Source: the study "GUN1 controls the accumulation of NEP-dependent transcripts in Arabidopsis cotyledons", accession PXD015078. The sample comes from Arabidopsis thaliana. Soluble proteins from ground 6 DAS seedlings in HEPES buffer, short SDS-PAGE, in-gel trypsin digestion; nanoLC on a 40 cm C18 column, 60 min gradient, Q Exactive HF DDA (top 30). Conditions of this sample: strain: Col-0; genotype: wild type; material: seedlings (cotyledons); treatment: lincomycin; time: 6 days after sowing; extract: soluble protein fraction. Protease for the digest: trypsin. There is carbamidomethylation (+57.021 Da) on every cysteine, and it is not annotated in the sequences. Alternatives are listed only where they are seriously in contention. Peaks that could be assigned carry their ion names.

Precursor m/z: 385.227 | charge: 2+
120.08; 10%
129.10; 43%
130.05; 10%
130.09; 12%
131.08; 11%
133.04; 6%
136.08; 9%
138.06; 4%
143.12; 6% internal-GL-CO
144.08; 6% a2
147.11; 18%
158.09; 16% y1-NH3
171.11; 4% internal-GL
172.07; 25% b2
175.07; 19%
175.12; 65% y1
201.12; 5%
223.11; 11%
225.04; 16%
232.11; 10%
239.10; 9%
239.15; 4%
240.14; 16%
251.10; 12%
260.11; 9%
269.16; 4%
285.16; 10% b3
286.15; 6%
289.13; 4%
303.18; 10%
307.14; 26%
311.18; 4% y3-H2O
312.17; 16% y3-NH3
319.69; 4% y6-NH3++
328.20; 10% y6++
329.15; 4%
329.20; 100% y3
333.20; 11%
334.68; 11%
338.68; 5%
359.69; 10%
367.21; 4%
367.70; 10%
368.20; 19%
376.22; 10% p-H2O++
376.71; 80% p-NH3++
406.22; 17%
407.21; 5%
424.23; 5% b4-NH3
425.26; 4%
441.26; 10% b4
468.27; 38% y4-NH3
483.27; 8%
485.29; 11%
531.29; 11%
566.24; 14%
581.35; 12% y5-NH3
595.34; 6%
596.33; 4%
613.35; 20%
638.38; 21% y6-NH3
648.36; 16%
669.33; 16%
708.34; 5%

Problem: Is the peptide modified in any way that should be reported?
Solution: None to report.

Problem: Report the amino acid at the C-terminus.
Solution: Arginine [R].

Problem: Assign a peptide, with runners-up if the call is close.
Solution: NGLRPGR - 98%

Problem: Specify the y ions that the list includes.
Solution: y1, y3 and y6.

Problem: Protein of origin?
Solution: Glutamate synthase 1 [NADH], chloroplastic (GLT1, Q9LV03), residues 473 to 479 (not unique: other genes encoding it, 3).

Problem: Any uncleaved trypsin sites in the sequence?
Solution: Zero missed sites.